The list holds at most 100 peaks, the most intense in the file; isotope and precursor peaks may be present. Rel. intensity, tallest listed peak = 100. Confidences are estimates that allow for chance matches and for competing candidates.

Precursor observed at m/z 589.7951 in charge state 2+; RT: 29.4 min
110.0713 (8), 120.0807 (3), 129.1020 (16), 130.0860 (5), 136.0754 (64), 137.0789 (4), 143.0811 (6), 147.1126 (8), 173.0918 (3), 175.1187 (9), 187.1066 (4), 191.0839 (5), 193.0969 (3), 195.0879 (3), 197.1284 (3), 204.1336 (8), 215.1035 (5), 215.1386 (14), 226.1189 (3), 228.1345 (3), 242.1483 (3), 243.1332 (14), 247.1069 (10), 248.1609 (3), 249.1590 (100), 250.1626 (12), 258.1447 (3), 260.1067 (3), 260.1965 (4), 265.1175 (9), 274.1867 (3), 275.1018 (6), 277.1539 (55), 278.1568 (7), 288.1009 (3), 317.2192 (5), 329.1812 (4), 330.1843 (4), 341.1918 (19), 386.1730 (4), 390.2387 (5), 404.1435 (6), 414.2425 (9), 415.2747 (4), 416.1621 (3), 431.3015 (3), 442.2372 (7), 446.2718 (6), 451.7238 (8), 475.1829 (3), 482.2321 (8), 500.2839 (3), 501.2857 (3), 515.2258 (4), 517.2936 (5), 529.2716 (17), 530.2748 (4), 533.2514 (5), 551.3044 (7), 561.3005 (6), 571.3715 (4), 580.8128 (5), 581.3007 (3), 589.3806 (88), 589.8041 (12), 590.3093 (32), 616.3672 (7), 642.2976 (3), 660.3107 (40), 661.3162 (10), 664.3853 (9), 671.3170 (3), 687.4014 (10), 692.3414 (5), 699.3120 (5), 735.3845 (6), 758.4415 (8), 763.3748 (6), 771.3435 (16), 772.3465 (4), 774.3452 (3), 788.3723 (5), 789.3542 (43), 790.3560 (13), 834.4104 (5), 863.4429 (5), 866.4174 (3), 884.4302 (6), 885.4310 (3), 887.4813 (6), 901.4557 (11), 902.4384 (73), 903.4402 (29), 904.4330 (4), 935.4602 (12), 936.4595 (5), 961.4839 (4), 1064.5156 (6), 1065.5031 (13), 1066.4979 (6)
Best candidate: LYLQ[Deamidated]MSTHGK (0.99)
PTMs: deamidation on Q4
Calculated monoisotopic mass: 1177.5801 Da
Error: -3.8 ppm
Intensity explained: 59%
Measured neutral mass: 1177.576 Da
Interpreted peaks: {"147.1126": "y1", "204.1336": "y2", "341.1918": "y3", "442.2372": "y4", "529.2716": "y5", "660.3107": "y6", "789.3542": "y7", "902.4384": "y8", "451.7238": "y8 2+", "1065.5031": "y9", "533.2514": "y9 2+", "277.1539": "b2", "390.2387": "b3", "129.1020": "y1-H2O", "130.0860": "y1-NH3", "187.1066": "y2-NH3", "642.2976": "y6-H2O", "771.3435": "y7-H2O", "386.1730": "y7-H2O 2+", "884.4302": "y8-H2O", "249.1590": "a2", "195.0879": "internal HG", "215.1386": "internal LQ[Deamidated]-CO", "243.1332": "internal LQ[Deamidated]", "110.0713": "Imm-H", "136.0754": "Imm-Y", "137.0789": "Imm-Y 13C", "250.1626": "a2 13C", "278.1568": "b2 13C", "530.2748": "y5 13C", "661.3162": "y6 13C", "772.3465": "y7-H2O 13C", "790.3560": "y7 13C", "885.4310": "y8-H2O 13C", "903.4402": "y8 13C", "1066.4979": "y9 13C"}

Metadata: In terms of species, the sample is from Homo sapiens. Cleaved with trypsin. Fragmentation: HCD.